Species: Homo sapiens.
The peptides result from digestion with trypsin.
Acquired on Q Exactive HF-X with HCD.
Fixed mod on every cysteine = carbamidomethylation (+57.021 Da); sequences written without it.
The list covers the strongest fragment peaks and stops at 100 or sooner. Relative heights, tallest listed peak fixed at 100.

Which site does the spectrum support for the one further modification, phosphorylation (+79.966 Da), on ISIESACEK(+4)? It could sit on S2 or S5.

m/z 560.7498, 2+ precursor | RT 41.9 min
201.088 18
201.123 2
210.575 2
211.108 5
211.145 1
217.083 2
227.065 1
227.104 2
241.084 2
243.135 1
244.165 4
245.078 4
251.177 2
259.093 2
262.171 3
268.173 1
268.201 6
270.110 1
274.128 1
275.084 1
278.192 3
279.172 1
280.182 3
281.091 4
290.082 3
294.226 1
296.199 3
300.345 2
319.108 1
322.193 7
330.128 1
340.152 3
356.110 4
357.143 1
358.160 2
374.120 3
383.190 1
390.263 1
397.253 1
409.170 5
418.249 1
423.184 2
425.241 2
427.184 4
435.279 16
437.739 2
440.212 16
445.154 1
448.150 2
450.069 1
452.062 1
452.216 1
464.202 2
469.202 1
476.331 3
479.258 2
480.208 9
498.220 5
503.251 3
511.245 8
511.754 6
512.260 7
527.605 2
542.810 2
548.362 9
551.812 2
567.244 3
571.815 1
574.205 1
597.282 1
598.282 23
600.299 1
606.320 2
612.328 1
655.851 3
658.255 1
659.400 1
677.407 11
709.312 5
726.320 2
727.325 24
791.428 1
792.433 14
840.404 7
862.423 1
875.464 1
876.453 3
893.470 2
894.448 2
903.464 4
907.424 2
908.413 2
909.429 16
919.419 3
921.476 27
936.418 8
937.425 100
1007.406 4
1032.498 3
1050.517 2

S2 carries the modification: IS(ph)IESACEK(+4). The ions y5 at 598.282, y6 at 727.325 and y7 at 840.404 fit S2 and not S5.

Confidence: 99%
Peak assignments: y6 at 727.325 | y5 at 598.282 | y8-H3PO4 at 909.429 | y3 at 440.212 | y4 at 511.245 | y7 at 840.404 | y6-H2O at 709.312 | b2 at 281.091 | y8 at 1007.406 | y2-H2O at 262.171 | y2 at 280.182 | b3-H3PO4 at 296.199 | y3-NH3 at 423.184 | internal ESAC at 448.150 | b4-H3PO4 at 425.241 | internal SAC at 319.108